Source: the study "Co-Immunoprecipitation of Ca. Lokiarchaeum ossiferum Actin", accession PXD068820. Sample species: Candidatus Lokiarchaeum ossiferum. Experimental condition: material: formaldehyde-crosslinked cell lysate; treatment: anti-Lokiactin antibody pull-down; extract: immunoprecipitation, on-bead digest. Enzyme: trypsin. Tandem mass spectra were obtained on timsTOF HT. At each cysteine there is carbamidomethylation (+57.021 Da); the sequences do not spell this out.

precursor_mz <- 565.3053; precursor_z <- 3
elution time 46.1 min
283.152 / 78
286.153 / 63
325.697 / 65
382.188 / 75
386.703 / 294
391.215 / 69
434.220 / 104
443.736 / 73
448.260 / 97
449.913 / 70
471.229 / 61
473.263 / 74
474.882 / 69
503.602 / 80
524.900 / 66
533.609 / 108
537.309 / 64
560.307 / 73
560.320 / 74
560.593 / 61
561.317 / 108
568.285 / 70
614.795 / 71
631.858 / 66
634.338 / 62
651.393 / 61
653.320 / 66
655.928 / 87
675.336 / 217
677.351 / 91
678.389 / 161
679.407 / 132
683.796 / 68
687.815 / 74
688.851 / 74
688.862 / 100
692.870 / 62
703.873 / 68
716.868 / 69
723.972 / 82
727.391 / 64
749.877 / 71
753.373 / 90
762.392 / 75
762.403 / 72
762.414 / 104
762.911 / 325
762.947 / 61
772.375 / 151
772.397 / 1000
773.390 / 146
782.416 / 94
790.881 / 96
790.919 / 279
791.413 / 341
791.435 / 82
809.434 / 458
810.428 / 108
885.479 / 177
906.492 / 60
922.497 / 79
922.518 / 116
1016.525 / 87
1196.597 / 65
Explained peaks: y5 = 560.320, y6 +D = 675.336, y7 +P = 772.397, y7^2+ = 386.703, y8 +L = 885.479, y9 +M = 1016.525, y12^2+ +SHI = 677.351, y14^2+ +GL = 762.403, y15^2+ +G = 790.919, b7 = 678.389, b8 +M = 809.434, b9 +L = 922.518, y15-NH3^2+ = 782.416, b8-H2O = 791.413, int(HIM) = 382.188
Candidates, best first:
1. IGGLSHIMLPDSNAIR, confident, 99%
Modifications: none
Elemental formula: C73H124N22O22S
Precursor mass error: -2.4 ppm
Explained intensity: 46%
Taxon: Candidatus Lokiarchaeum
Neutral mass: 1692.894 Da
Residues whose order the peaks leave open: G3-L4, S5-I7, S12-R16